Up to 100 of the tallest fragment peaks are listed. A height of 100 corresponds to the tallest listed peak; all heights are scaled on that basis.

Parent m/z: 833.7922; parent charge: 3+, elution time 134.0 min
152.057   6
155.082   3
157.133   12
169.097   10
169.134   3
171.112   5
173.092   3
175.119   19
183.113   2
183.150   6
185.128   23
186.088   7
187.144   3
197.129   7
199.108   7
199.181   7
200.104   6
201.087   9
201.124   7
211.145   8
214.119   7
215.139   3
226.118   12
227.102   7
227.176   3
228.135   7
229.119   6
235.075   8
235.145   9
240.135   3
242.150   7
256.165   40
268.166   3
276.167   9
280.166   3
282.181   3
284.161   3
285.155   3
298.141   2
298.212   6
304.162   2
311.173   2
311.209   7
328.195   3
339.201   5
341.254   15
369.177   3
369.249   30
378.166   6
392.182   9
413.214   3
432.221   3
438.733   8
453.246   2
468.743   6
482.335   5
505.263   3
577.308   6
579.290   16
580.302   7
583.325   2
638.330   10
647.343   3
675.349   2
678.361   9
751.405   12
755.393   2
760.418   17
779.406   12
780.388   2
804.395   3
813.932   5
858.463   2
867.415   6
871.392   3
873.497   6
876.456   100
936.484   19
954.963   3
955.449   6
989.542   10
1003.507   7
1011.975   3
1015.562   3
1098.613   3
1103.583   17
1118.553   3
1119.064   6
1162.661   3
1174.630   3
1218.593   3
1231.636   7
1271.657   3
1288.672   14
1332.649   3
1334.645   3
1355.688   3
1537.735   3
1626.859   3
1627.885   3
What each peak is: 175.119 = y1; 304.162 = y2; 432.221 = y3; 579.290 = y4; 678.361 = y5; 779.406 = y6; 876.456 = y7; 438.733 = y7^2; 989.542 = y8; 1103.583 = y9; 1174.630 = y10; 1231.636 = y11; 1288.672 = y12; 1626.859 = y16; 813.932 = y16^2; 185.128 = b2; 256.165 = b3; 369.249 = b4; 482.335 = b5; 760.418 = b7; 873.497 = b8; 1098.613 = b11; 1271.657 = y12-17; 157.133 = a2; 341.254 = a4; 169.097 = PA internal; 171.112 = GL internal; 183.113 = TV-18 internal; 183.150 = LP-28 internal; 186.088 = AN internal; 199.108 = PT internal; 199.181 = II-28 internal; 201.124 = TV internal; 211.145 = LP internal; 226.118 = PAG internal; 227.176 = II internal; 228.135 = NL internal; 229.119 = DL internal; 242.150 = AGL internal; 282.181 = LPA internal; 285.155 = GLGG internal; 298.212 = AII internal; 339.201 = LPAG internal; 392.182 = IYD internal; 453.246 = PAGLGG internal; 505.263 = IIYD internal
What it could be: {"IAAIIYDLPAGLGGANLPTVFQER": 0.99}
Mods: none
Formula: C115H183N29O33
Bonds covered: 19 of 23
Protein: ABC transporter, permease protein (SPO3815, Q5LLV6)
Position in protein: 761-784

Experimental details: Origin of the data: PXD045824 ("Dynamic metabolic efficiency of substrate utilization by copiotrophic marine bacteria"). Species in the dataset: Alteromonas macleodii and Ruegeria pomeroyi DSS-3. Conditions of this sample: strain: DSS-3; material: cells; medium: glucose + acetate. Protease for the digest: trypsin. Instrument for these spectra: Orbitrap Fusion.